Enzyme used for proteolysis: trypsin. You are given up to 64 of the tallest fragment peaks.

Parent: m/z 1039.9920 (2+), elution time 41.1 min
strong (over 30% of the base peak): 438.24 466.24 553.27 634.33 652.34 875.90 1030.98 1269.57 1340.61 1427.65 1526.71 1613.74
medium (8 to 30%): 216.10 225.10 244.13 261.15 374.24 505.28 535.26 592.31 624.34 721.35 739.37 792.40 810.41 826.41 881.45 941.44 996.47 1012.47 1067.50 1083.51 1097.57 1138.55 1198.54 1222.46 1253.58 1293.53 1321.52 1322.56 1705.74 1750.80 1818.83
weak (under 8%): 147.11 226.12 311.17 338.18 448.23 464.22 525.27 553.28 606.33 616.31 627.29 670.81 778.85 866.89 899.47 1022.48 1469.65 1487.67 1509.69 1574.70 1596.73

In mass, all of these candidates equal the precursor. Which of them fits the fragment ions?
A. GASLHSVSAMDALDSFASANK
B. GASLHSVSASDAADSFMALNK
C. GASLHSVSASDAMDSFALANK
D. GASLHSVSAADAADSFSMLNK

Answer: D
A count of matched b and y ions gives 19 for A, 23 for B, 21 for C and 34 for D.

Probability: 99%
What each peak is:
  1427.65 y14
  1613.74 y16
  466.24 b5
  438.24 a5
  1526.71 y15
  553.27 b6
  1340.61 b15
  1030.98 precursor-H2O^2
  634.33 b7-H2O
  875.90 y17^2
  652.34 b7
  1269.57 y12
  1083.51 y10
  739.37 b8
  826.41 y7
  261.15 y2
  592.31 y5
  1253.58 b14
  1198.54 y11
  996.47 b11
  535.26 b6-H2O
  1750.80 y17
  374.24 y3
  1067.50 b12
  881.45 b10
  810.41 b9
  1818.83 b19
  1705.74 b18
  505.28 y4
  1012.47 y9
  1138.55 b13
  792.40 b9-H2O
  624.34 a7
  225.10 int(HS)
  941.44 y8
  216.10 b3
  721.35 b8-H2O
  244.13 y2-NH3
  1469.65 b16-H2O
  1574.70 b17
  311.17 b4-H2O
  778.85 b17-H2O^2
  147.11 y1
  627.29 b14^2
  448.23 b5-H2O
  1596.73 y16-NH3
  866.89 y17-H2O^2
  1509.69 y15-NH3
  1487.67 b16
  338.18 int(SLH)
  670.81 b15^2